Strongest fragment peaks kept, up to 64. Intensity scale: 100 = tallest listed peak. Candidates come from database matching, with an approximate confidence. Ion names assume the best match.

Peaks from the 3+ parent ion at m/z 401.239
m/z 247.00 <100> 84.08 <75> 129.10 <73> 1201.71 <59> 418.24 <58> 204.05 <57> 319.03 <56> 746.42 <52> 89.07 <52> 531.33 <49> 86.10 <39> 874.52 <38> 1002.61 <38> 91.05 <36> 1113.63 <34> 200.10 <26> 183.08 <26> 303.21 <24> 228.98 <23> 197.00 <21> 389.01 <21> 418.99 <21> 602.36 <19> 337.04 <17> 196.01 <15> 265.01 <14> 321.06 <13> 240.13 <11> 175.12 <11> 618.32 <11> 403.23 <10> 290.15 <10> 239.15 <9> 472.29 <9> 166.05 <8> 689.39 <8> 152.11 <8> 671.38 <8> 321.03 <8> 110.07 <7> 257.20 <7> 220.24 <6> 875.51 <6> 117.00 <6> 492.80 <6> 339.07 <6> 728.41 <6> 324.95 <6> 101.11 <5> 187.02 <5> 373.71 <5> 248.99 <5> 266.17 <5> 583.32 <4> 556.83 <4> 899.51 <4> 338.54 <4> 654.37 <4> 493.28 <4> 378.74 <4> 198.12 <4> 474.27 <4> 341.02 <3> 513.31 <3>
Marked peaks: 303.21 y2, 152.11 y2^2, 418.24 y3, 531.33 y4, 266.17 y4^2, 602.36 y5, 689.39 y6, 746.42 y7, 373.71 y7^2, 874.52 y8, 1002.61 y9, 200.10 b2, 513.31 b5, 129.10 y1-H2O, 728.41 y7-H2O, 492.80 y9-H2O^2, 1113.63 y10-NH3, 556.83 y10-H2O^2, 183.08 b2-NH3, 583.32 b6-NH3, 1201.71 precursor, 84.08 K-NH3 immonium, 86.10 L/I immonium, 101.11 K immonium
Potential peptides: {"AQKKGSAIDRK": "firm"}
Mods: none
Chemical formula: C50H92N18O16
Calculated monoisotopic mass: 1200.6939 Da
Cleavages seen: 8 of 10
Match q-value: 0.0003
Species: Homo sapiens
Precursor neutral mass: 1200.695 Da

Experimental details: The sample was taken from Homo sapiens. Sample details: extract: MHC class I immunoprecipitated peptides. Prep note: protease digestion skipped. The data come from orbitrap.